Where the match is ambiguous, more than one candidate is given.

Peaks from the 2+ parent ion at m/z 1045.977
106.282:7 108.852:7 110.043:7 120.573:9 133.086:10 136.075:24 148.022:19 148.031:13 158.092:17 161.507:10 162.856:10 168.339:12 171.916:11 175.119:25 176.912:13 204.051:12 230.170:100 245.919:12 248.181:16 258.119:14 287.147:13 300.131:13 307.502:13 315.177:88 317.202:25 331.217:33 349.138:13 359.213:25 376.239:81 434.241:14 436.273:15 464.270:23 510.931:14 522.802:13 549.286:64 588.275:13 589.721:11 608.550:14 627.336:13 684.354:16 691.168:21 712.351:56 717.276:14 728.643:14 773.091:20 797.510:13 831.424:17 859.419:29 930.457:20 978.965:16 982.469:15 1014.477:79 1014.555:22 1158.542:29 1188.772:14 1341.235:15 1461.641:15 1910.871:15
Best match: [TMT6plex]-EW[Trp->Kynurenin]YFANNYIYDM[Oxidation]GR
Confidence: 0.90
Formula: C93[13C]4H132N21[15N]O28S
Calculated mass: 2089.9407 Da
Share of listed intensity explained: 43%
Bonds covered: 7 of 13
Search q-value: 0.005
Precursor neutral mass: 2089.939 Da
Residues the ladder does not order: Y8-G13
Labelled peaks: 136.075 is imm(Y) | 158.092 is y1-NH3 | 175.119 is y1 | 230.170 is intact tag | 300.131 is internal ANN | 315.177 is y3-CH4SO | 331.217 is a1 | 359.213 is b1 | 549.286 is b2 | 684.354 is a3 | 712.351 is b3 | 831.424 is a4 | 859.419 is b4 | 930.457 is b5 | 1158.542 is b7

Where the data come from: The proteins underwent trypsin digestion. Tandem mass spectra were obtained on Orbitrap Fusion Lumos.